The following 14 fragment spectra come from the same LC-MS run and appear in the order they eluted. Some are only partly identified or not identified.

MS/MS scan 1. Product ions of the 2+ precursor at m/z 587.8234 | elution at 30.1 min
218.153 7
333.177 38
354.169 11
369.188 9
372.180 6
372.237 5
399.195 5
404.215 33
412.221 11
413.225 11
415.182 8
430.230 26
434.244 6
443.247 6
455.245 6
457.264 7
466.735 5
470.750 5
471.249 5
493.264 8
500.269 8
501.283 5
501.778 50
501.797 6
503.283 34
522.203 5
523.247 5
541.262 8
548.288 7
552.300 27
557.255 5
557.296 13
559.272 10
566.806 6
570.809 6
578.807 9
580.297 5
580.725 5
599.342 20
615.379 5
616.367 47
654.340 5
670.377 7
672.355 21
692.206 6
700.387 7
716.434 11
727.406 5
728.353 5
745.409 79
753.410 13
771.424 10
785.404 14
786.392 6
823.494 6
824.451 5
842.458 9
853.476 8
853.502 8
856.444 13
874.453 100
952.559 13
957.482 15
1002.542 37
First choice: ATKEELVADAK (prob. 99%)
Molecular formula: C50H87N13O19 | Theoretical neutral mass: 1173.6241 Da | Share of listed intensity explained: 72% | Bond coverage: 9 of 10 | Precursor neutral mass: 1173.632 Da | Stretches of unproven order: A10-K11
Identified fragments: 218.153 = y2; 333.177 = y3; 404.215 = y4; 503.283 = y5; 616.367 = y6; 745.409 = y7; 874.453 = y8; 1002.542 = y9; 501.778 = y9^2; 552.300 = y10^2; 430.230 = b4; 559.272 = b5; 672.355 = b6; 771.424 = b7; 842.458 = b8; 957.482 = b9; 599.342 = y6-17; 727.406 = y7-18; 856.444 = y8-18; 493.264 = y9-17^2; 412.221 = b4-18; 541.262 = b5-18; 654.340 = b6-18; 753.410 = b7-18; 824.451 = b8-18; 413.225 = b8-17^2; 500.269 = internal KEEL

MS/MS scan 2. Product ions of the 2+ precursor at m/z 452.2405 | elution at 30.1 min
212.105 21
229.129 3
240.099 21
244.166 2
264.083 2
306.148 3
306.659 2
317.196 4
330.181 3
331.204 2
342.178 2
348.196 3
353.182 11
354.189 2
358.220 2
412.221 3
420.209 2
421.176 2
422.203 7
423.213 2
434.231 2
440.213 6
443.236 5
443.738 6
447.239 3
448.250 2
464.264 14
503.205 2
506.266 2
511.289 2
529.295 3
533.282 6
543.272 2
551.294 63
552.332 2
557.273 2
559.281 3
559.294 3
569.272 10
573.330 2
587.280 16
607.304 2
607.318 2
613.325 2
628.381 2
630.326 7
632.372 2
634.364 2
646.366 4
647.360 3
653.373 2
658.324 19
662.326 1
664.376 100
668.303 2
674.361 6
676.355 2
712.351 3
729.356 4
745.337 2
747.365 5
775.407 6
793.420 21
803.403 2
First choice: QE(-18.01)LSFAAR (prob. 70%)
Precursor neutral mass: 902.466 Da
Identified fragments: 317.196 = y3; 464.264 = y4; 551.294 = y5; 664.376 = y6; 775.407 = y7; 240.099 = b2; 353.182 = b3; 440.213 = b4; 587.280 = b5; 658.324 = b6; 729.356 = b7; 229.129 = y2-17; 447.239 = y4-17; 533.282 = y5-18; 646.366 = y6-18; 647.360 = y6-17; 422.203 = b4-18; 569.272 = b5-18; 212.105 = a2; 412.221 = a4; 630.326 = a6; 443.236 = prec-18^2; 443.738 = prec-18^2 M+1

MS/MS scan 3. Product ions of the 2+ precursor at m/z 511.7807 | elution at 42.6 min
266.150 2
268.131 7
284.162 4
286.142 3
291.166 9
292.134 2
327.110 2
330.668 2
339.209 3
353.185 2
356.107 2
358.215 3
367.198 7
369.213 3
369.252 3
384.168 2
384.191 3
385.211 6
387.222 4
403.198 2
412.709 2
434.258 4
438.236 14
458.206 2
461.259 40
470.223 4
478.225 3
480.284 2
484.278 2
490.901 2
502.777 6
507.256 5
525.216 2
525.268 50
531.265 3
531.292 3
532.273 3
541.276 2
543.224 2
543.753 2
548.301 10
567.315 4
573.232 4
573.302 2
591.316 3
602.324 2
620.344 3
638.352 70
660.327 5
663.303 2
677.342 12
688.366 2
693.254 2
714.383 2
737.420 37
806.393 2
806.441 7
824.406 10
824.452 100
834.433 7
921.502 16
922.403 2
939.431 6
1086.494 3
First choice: TPSVISFGSK (prob. 99%)
Molecular formula: C46H75N11O15 | Theoretical neutral mass: 1021.5444 Da | Share of listed intensity explained: 75% | Bond coverage: 7 of 9 | Precursor neutral mass: 1021.547 Da | Stretches of unproven order: G8-K10
Identified fragments: 291.166 = y3; 438.236 = y4; 525.268 = y5; 638.352 = y6; 737.420 = y7; 369.213 = y7^2; 824.452 = y8; 921.502 = y9; 461.259 = y9^2; 286.142 = b3; 385.211 = b4; 507.256 = y5-18; 620.344 = y6-18; 806.441 = y8-18; 268.131 = b3-18; 367.198 = b4-18; 480.284 = b5-18; 567.315 = b6-18; 714.383 = b7-18; 502.777 = prec-18^2; 266.150 = internal PSV-18; 284.162 = internal PSV; 387.222 = internal SVIS; 484.278 = internal PSVIS

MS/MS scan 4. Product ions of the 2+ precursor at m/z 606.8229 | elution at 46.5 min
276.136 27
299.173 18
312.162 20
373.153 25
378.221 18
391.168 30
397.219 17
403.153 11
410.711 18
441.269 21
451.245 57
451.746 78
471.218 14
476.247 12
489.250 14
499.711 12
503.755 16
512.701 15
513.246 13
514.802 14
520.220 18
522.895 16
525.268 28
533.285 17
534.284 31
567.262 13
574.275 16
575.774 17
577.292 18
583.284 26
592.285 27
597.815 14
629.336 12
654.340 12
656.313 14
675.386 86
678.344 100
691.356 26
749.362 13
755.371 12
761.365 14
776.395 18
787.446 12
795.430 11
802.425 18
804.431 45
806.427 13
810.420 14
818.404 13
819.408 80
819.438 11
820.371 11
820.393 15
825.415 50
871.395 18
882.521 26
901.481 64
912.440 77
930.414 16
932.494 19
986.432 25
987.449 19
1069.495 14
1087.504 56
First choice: (-18.01)-EVTPEGLQMVK (prob. 30%)
Precursor neutral mass: 1211.631 Da
Identified fragments: 675.386 = y6; 804.431 = y7; 901.481 = y8; 451.245 = y8^2; 818.404 = b8-18; 597.815 = prec-18^2

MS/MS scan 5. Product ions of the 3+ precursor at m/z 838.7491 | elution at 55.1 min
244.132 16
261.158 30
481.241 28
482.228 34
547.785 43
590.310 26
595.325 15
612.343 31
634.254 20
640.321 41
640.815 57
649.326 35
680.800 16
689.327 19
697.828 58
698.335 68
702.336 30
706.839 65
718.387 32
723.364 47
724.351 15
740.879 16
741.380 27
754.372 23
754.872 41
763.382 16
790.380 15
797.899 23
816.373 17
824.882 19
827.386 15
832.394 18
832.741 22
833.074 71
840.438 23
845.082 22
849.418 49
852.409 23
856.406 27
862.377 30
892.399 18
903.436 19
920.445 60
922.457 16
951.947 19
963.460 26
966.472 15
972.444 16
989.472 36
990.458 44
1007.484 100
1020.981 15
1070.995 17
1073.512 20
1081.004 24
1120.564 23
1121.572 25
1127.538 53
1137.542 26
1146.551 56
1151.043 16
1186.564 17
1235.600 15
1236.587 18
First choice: not identified
Precursor neutral mass: 2513.225 Da

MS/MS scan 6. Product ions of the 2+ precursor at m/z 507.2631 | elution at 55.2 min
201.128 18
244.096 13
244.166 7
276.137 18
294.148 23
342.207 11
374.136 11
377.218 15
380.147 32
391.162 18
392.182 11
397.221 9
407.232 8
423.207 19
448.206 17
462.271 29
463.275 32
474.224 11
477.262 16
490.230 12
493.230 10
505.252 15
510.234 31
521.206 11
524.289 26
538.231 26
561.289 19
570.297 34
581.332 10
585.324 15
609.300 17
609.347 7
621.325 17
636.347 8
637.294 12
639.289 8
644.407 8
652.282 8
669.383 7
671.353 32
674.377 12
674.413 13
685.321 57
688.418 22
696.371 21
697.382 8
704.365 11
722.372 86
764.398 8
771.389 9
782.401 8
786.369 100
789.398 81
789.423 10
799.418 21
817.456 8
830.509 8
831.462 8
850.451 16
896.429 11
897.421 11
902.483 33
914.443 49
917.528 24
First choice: VDQFFVMK (prob. 99%)
Molecular formula: C48H72N10O12S | Theoretical neutral mass: 1012.5052 Da | Share of listed intensity explained: 17% | Bond coverage: 5 of 7 | Precursor neutral mass: 1012.512 Da | Stretches of unproven order: V6-K8
Identified fragments: 377.218 = y3; 524.289 = y4; 671.353 = y5; 799.418 = y6; 914.443 = y7; 490.230 = b4; 637.294 = b5; 782.401 = y6-17; 896.429 = y7-18; 897.421 = y7-17; 609.300 = a5

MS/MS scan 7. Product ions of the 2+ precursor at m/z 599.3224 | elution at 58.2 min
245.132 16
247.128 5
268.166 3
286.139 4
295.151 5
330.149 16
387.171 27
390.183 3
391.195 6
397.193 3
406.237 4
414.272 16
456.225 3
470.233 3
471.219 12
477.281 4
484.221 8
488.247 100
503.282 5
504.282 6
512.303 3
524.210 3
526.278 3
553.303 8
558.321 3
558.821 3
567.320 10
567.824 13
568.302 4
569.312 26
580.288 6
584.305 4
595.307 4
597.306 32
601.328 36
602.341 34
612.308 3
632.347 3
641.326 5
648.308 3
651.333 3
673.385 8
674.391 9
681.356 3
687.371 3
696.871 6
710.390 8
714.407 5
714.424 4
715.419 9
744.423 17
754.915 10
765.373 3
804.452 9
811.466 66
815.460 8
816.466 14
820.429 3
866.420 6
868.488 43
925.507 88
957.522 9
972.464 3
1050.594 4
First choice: (+27.99)-MIGGPILPSER (prob. 90%)
Molecular formula: C52H88N14O16S | Theoretical neutral mass: 1196.6223 Da | Share of listed intensity explained: 64% | Bond coverage: 7 of 10 | Precursor neutral mass: 1196.630 Da | Stretches of unproven order: M1-I2, S9-R11
Identified fragments: 391.195 = y3; 488.247 = y4; 601.328 = y5; 714.407 = y6; 811.466 = y7; 406.237 = y7^2; 868.488 = y8; 925.507 = y9; 330.149 = b3; 387.171 = b4; 484.221 = b5; 597.306 = b6; 710.390 = b7; 470.233 = y4-18; 471.219 = y4-17; 584.305 = y5-17; 245.132 = a2; 456.225 = a5; 569.312 = a6; 268.166 = internal GPI

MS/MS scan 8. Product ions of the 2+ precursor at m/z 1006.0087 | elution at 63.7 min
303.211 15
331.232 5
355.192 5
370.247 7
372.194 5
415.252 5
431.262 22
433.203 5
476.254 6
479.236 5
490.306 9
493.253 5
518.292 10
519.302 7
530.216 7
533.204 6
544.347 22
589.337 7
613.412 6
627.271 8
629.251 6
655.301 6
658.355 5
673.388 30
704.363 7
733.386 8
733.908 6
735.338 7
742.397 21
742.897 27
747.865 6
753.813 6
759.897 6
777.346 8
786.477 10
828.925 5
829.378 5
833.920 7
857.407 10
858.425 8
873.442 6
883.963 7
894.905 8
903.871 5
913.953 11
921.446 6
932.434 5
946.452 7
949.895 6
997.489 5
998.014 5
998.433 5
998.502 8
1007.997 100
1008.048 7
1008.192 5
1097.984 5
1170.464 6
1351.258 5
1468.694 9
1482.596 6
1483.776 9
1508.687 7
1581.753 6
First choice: ALLGYADNQC(+47.98)KLELQGVK (prob. 85%)
Molecular formula: C86H143N23O30S | Theoretical neutral mass: 2010.0092 Da | Share of listed intensity explained: 24% | Bond coverage: 10 of 17 | Precursor neutral mass: 2010.003 Da | Stretches of unproven order: A1-L2, G4-Y5, N8-Q9, C10-K11, Q15-K18
Identified fragments: 431.262 = y4; 544.347 = y5; 673.388 = y6; 786.477 = y7; 857.407 = y15^2; 913.953 = y16^2; 518.292 = b5; 589.337 = b6; 704.363 = b7; 946.452 = b9; 490.306 = a5; 997.489 = prec-17^2

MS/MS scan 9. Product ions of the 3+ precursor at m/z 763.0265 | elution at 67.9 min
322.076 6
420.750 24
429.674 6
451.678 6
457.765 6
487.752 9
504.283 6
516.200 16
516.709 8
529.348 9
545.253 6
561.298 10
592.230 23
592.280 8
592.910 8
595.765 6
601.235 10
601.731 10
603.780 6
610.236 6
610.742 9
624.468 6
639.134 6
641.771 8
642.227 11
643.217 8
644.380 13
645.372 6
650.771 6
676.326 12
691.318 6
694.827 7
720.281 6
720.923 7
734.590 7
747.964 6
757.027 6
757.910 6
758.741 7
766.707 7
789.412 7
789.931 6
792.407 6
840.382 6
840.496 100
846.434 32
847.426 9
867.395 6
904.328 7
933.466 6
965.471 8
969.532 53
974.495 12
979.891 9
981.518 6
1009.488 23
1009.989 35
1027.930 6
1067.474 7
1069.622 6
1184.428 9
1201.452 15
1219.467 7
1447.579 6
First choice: unidentified
Precursor neutral mass: 2286.058 Da

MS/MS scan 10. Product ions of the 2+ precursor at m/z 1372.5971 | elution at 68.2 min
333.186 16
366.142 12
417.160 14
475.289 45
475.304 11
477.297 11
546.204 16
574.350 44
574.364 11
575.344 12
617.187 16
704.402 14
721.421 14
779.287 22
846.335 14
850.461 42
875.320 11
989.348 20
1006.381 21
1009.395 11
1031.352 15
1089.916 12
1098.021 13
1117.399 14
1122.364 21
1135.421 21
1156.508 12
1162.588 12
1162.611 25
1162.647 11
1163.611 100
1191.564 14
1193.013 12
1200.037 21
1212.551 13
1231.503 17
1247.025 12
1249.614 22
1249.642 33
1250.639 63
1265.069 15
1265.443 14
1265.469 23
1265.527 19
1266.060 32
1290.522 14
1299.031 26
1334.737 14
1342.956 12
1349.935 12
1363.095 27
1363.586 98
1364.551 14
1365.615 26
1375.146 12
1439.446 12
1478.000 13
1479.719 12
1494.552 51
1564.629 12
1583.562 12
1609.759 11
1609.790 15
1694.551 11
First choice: DVMSDETNNEETESPSQEFVNITK isolated at M+1 (prob. 35%); alternatively DVMSDETNNEETESPSQ(+0.98)EFVNITK (prob. 30%)
Precursor neutral mass: 2743.180 Da (M+1 peak)
Identified fragments, assuming the first: 475.289 = y4; 574.350 = y5; 721.421 = y6; 850.461 = y7; 1162.611 = y10; 1249.642 = y11; 1479.719 = y13; 1265.069 = y22^2; 1006.381 = b9; 1135.421 = b10; 1494.552 = b13; 704.402 = y6-17; 875.320 = b8-17; 989.348 = b9-17; 1117.399 = b10-18; 1363.095 = prec-18^2; 1363.586 = prec-17^2; 1163.611 = y10 M+1; 1250.639 = y11 M+1

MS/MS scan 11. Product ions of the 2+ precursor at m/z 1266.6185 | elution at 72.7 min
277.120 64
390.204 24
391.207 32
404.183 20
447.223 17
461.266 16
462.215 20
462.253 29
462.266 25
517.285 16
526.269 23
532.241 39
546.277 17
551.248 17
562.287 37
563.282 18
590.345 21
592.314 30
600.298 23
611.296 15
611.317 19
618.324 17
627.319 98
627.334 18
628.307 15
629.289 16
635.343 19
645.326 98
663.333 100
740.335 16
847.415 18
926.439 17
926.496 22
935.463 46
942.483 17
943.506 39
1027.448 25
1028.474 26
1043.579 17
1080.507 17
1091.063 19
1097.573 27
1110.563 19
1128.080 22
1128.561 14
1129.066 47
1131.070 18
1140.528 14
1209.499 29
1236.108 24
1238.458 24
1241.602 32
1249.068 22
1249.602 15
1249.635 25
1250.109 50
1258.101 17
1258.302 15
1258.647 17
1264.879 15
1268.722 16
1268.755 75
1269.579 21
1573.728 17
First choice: no peptide assigned
Precursor neutral mass: 2531.222 Da

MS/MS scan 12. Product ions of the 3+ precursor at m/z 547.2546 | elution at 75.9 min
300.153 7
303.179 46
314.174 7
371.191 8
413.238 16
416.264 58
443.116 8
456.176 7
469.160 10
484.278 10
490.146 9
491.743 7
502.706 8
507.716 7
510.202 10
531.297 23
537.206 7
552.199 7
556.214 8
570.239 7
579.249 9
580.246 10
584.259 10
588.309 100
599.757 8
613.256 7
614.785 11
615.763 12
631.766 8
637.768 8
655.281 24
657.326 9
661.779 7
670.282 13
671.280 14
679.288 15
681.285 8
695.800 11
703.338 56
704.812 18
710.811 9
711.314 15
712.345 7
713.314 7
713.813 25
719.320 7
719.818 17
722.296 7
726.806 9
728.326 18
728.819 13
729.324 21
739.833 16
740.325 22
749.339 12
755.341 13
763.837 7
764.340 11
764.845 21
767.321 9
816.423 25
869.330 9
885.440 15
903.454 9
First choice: not identified
Precursor neutral mass: 1638.742 Da

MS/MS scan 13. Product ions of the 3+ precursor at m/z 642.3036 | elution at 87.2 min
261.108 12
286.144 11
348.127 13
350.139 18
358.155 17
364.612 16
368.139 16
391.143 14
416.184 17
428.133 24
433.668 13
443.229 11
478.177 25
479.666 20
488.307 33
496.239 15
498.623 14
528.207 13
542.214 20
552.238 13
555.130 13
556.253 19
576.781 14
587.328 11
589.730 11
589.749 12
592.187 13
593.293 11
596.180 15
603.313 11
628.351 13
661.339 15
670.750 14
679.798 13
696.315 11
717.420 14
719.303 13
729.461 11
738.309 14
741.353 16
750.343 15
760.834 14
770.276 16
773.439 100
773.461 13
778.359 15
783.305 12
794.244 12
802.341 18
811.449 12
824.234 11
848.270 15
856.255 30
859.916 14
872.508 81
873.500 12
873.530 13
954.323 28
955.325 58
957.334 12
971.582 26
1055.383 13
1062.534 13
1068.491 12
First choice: MQVNAEEVVVGDLVEIK with an iron(III) ion in place of three protons (+52.911 Da) (unlocalised) (prob. 40%)
Precursor neutral mass: 1923.889 Da
Identified fragments: 488.307 = y4; 773.439 = y7; 872.508 = y8; 971.582 = y9; 954.323 = b8

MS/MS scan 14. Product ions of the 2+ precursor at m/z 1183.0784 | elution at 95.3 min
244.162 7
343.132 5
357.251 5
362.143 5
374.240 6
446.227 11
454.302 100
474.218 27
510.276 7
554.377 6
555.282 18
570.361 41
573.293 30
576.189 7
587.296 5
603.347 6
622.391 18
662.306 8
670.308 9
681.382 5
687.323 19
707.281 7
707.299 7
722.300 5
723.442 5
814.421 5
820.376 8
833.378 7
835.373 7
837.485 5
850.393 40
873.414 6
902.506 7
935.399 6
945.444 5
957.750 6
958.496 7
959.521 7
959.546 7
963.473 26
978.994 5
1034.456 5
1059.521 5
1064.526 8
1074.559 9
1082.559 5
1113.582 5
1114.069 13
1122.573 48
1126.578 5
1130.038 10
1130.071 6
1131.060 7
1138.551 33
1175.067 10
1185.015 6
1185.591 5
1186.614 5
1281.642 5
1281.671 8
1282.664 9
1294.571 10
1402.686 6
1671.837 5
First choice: not identified
Precursor neutral mass: 2364.142 Da

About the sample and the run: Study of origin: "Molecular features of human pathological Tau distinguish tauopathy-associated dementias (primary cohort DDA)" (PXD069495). The biological material was derived from Homo sapiens. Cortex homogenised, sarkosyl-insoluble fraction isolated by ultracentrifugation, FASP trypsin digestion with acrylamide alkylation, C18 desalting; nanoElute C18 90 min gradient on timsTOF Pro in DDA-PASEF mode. Sample details: material: cerebral cortex; clinical group: chronic traumatic encephalopathy; extract: sarkosyl-insoluble fraction. Digested with trypsin. The data come from timsTOF Pro.